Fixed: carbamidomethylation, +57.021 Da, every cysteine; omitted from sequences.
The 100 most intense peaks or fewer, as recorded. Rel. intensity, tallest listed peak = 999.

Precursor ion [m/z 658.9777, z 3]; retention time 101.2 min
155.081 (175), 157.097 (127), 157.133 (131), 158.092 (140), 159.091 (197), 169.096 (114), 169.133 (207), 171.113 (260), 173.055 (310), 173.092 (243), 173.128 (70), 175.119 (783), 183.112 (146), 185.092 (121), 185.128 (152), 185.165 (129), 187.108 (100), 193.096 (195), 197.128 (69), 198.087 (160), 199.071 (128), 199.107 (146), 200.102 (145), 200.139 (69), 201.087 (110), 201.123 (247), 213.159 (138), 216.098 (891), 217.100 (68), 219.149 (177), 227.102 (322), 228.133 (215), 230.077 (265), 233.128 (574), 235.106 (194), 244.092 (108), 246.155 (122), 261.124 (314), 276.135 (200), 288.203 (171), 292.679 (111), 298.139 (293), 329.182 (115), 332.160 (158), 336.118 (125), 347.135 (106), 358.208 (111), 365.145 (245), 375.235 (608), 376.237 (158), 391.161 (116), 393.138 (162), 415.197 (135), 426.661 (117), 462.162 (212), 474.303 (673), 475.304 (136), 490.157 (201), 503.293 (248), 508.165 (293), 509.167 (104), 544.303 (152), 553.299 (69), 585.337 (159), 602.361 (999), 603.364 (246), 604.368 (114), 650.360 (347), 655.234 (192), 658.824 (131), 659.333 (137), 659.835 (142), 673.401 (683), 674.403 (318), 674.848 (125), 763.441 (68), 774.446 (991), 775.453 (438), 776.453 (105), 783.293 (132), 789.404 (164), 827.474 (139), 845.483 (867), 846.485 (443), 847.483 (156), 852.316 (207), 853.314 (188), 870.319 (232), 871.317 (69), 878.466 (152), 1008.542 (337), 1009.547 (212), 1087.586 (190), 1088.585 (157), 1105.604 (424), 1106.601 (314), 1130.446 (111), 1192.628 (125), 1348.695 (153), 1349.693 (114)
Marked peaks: 175.12: y1 | 288.20: y2 | 375.24: y3 | 474.30: y4 | 602.36: y5 | 673.40: y6 | 774.45: y7 | 845.48: y8 | 1008.54: y9 | 1105.60: y10 | 553.30: y10++ | 1192.63: y11 | 173.06: b2 | 230.08: b3 | 393.14: b4 | 508.17: b5 | 655.23: b6 | 783.29: b7 | 870.32: b8 | 1130.45: b10 | 158.09: y1-NH3 | 358.21: y3-NH3 | 585.34: y5-NH3 | 292.68: y5-H2O++ | 827.47: y8-H2O | 1087.59: y10-H2O | 544.30: y10-H2O++ | 490.16: b5-H2O | 852.32: b8-H2O | 365.15: a4 | 155.08: internal-AT-H2O | 157.10: internal-SP-CO | 169.10: internal-VS-H2O | 173.09: internal-AT | 173.13: internal-SL-CO | 183.11: internal-SL-H2O | 185.09: internal-SP | 187.11: internal-VS | 198.09: internal-QS-H2O | 200.10: internal-AQ | 200.14: internal-QV-CO | 201.12: internal-SL | 216.10: internal-QS | 228.13: internal-QV | 233.13: internal-PY-CO | 235.11: internal-YA | 261.12: internal-PY | 276.14: internal-FQ | 332.16: internal-PYA | 336.12: internal-GYD | 391.16: internal-DFQ | 217.10: internal-QS 13C | 376.24: y3 13C | 475.30: y4 13C | 509.17: b5 13C | 603.36: y5 13C | 604.37: y5 13C2 | 674.40: y6 13C | 775.45: y7 13C | 776.45: y7 13C2 | 846.49: y8 13C | 847.48: y8 13C2 | 853.31: b8-H2O 13C | 871.32: b8 13C | 1009.55: y9 13C | 1088.59: y10-H2O 13C | 1106.60: y10 13C
Leading candidate: N[+0.9840]GGYDFQSPYATAQVSLR (confident)
Modifications: deamidation on N1
Theoretical neutral mass: 1973.9119 Da
Protein match: Lipoprotein (SPO0346a, V5UYD5)
Residues: 76-93
Taxon: Ruegeria pomeroyi
Observed mass: 1973.911 Da

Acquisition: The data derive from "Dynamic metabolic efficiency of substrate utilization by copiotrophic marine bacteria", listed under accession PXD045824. Species in the dataset: Alteromonas macleodii and Ruegeria pomeroyi DSS-3. Proteolysis: trypsin. Acquisition instrument: Orbitrap Fusion.